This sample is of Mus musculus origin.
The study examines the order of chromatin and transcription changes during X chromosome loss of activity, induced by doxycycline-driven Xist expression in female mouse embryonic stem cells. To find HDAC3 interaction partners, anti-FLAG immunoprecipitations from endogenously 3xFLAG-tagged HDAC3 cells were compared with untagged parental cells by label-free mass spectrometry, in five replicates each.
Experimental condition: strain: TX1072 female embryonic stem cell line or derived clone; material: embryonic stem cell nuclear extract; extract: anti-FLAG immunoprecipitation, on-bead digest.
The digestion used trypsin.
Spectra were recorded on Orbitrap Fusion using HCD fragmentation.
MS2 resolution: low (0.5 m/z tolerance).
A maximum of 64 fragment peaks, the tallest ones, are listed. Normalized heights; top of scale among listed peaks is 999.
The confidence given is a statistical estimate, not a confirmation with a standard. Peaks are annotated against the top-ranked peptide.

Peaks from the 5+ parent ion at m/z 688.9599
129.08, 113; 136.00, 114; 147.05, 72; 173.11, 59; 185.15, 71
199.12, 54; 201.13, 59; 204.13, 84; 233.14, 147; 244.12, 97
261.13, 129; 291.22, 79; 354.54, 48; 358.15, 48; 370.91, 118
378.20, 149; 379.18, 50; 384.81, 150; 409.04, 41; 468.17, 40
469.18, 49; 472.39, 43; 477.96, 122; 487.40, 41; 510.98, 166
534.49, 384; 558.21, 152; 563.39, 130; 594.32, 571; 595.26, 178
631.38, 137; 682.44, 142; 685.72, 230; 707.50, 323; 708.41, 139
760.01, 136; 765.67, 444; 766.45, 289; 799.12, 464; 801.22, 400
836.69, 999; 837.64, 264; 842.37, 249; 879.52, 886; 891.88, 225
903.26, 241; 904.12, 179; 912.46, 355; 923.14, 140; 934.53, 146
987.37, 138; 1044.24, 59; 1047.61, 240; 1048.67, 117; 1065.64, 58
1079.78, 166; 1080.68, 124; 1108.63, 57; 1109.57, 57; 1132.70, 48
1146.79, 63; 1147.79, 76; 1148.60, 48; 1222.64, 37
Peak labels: 147.05 (y1+); 204.13 (y2+); 291.22 (y3+); 378.20 (y4+); 594.32 (y6+); 707.50 (y7+); 934.53 (y9+); 1047.61 (y10+); 1146.79 (y11+); 891.88 (y25+++); 631.38 (b5+); 384.81 (b6++); 765.67 (b12++); 801.22 (b13++); 987.37 (b17++); 1044.24 (b18++); 1079.78 (b19++); 879.52 (b23+++); 129.08 (y1-H2O+); 261.13 (b2-H2O+); 799.12 (b21+++ or y15++); 836.69 (b14++ or b22+++); 685.72 (prec-H2O^5); 136.00 (Imm-Y); 379.18 (y4+ 13C); 595.26 (y6+ 13C); 708.41 (y7+ 13C); 1048.67 (y10+ 13C)
Top hit: DYRPVHYFRPVVAATAENAHVLQVLSESSGK [0.99]
Monoisotopic mass: 3439.7637 Da; Precursor error: -0.2 ppm; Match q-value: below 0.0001; Protein's organism: Mus musculus